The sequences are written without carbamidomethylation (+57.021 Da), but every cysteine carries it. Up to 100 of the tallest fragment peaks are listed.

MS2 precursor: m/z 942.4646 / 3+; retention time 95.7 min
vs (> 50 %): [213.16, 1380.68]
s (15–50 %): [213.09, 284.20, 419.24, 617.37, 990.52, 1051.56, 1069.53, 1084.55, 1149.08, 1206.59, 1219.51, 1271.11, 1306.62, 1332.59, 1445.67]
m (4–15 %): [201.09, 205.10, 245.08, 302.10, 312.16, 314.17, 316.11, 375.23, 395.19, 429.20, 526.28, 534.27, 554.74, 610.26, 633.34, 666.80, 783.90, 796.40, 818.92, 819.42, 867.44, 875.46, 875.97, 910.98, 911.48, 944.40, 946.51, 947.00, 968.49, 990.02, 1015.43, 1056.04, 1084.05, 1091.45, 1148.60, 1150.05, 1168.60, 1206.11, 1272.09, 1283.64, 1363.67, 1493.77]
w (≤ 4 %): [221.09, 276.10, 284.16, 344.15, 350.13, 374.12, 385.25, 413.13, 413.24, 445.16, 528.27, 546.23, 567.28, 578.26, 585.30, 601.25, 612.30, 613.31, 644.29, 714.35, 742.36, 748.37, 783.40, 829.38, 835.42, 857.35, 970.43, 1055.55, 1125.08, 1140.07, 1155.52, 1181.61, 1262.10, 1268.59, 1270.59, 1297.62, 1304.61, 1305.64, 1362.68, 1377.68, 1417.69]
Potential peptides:
1. VLAEDEGM(ox)SAGLAATAVGDYRDLETVR - 0.90
PTMs: oxidation on M8 | Explained intensity: 22% | Observed mass: 2824.372 Da | Order taken from the database: E6-G11, A14-V17, G18-D19, Y20-D22, L23-E24, T25-R27
Assignments: 213.16 is b2, 284.20 is b3, 375.23 is y3, 385.25 is a4, 413.24 is b4, 526.28 is y8^2+, 528.27 is b5, 612.30 is y10^2+, 617.37 is y5, 783.40 is y14^2+, 783.90 is y14^2+ 13C, 818.92 is y15^2+, 819.42 is y15^2+ 13C, 875.46 is y16^2+, 875.97 is y16^2+ 13C, 1051.56 is y8, 1206.59 is y10-NH3, 1305.64 is y11-NH3, 1363.67 is y26^2+
Likely co-fragmented peptide: GFASIHESDM(ox)QLIPDVTTAYVDPFR, 3+, precursor 942.45. Ions: 205.10 is b2, 419.24 is y3, 534.27 is y4, 613.31 is b6, 633.34 is y5, 742.36 is b7, 796.40 is y6, 829.38 is b8, 867.44 is y7, 968.49 is y8, 1069.53 is y9, 1091.45 is b10, 1168.60 is y10, 1219.51 is b11, 1283.64 is y11, 1332.59 is b12, 1380.68 is y12, 1445.67 is b13, 1493.77 is y13

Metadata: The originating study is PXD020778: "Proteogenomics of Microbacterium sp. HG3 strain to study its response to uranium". The material is from Microbacterium sp. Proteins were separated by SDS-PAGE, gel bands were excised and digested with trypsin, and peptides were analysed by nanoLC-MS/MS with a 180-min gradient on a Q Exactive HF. Sample details: strain: HG3. Proteins were digested with trypsin. The mass spectrometer was Q Exactive HF.